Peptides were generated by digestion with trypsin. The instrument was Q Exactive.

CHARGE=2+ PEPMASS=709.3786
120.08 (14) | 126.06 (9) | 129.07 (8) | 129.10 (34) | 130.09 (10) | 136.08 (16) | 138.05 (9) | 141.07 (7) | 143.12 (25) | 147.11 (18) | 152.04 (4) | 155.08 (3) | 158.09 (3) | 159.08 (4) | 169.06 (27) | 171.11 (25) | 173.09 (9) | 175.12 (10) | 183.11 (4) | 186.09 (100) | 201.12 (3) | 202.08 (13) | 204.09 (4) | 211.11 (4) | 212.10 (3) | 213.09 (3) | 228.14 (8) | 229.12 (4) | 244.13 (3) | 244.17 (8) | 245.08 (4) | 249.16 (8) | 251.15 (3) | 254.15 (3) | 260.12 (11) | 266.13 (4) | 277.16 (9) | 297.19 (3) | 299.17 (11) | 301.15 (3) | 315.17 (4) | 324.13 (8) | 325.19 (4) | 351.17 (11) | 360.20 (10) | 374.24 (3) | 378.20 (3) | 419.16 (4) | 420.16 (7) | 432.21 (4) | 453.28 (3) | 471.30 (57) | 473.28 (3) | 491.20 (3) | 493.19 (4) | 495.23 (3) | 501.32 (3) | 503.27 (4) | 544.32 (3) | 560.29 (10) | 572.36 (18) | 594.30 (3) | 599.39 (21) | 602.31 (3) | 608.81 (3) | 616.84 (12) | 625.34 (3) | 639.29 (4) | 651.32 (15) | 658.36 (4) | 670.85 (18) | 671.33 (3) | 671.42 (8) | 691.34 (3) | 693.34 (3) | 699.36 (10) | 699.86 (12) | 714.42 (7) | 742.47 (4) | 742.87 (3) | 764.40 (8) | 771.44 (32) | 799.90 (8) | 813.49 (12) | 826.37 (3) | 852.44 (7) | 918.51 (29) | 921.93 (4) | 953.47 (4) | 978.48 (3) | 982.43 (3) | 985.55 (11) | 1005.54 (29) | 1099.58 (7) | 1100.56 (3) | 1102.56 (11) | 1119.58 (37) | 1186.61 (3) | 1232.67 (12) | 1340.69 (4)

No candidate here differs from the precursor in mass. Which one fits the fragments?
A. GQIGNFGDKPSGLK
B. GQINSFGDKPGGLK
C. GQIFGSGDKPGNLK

B; GQINSFGDKPGGLK.

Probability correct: 0.99
Annotation:
147.11  y1
374.24  y4
471.30  y5
599.39  y6
714.42  y7
771.44  y8
918.51  y9
1005.54  y10
503.27  y10++
1119.58  y11
560.29  y11++
1232.67  y12
616.84  y12++
186.09  b2
299.17  b3
129.10  y1-H2O
130.09  y1-NH3
1102.56  y11-NH3
169.06  b2-NH3
158.09  a2
143.12  GL-CO internal
155.08  PG internal
171.11  GL internal
202.08  NS internal
212.10  PGG internal
228.14  IN internal
244.13  DK internal
301.15  GDK internal
315.17  INS internal
325.19  PGGL internal
120.08  F immonium